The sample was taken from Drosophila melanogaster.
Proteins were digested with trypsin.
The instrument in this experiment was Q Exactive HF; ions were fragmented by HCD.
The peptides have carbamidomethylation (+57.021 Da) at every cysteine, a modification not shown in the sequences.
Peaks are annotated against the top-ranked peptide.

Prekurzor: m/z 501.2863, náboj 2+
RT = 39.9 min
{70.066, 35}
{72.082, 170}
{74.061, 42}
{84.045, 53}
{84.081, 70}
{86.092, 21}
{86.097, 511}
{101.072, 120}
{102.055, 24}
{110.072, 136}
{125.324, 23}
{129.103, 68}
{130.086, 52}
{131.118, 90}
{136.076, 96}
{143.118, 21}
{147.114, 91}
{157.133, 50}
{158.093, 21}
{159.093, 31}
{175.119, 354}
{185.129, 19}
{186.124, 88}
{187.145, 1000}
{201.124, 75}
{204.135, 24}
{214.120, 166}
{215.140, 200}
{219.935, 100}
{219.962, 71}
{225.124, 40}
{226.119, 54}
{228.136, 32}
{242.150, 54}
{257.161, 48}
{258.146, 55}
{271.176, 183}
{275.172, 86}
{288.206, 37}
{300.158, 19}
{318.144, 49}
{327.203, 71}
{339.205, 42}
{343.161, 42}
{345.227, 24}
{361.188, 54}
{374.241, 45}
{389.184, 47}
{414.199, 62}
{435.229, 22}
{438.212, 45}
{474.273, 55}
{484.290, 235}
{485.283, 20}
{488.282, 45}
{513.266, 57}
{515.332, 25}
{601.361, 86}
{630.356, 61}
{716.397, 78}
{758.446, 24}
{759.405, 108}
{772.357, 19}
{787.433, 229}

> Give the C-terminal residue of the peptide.
Lysine (K)

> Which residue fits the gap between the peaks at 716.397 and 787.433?
Between the peaks lies a gap of 71.036, matching alanine (A), for which the residue mass is 71.037.

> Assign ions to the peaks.
y1 = 147.114; y2 = 275.172; y3 = 374.241; y4 = 488.282; y6 = 716.397; y7 = 787.433; b2 = 215.140; y1-H2O = 129.103; y1-NH3 = 130.086; y2-H2O = 257.161; y2-NH3 = 258.146; a1 = 74.061; a2 = 187.145; int. LA-CO = 157.133; int. LA = 185.129; int. NV-CO = 186.124; int. NV = 214.120; int. IN = 228.136; int. LAD = 300.158; int. INV = 327.203; int. DIN = 343.161; int. ADIN = 414.199; immonium V = 72.082; immonium Q-NH3 = 84.045; immonium K-NH3 = 84.081; immonium L/I = 86.097; immonium Q = 101.072

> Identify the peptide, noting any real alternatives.
TLADINVQK
Estimated probability: 99%
Probable co-eluting peptide: LQEDAVLGR (2+, m/z 500.78): y1 = 175.119; b2 = 242.150; y3 = 345.227; y5 = 515.332; y6 = 630.356; y7 = 759.405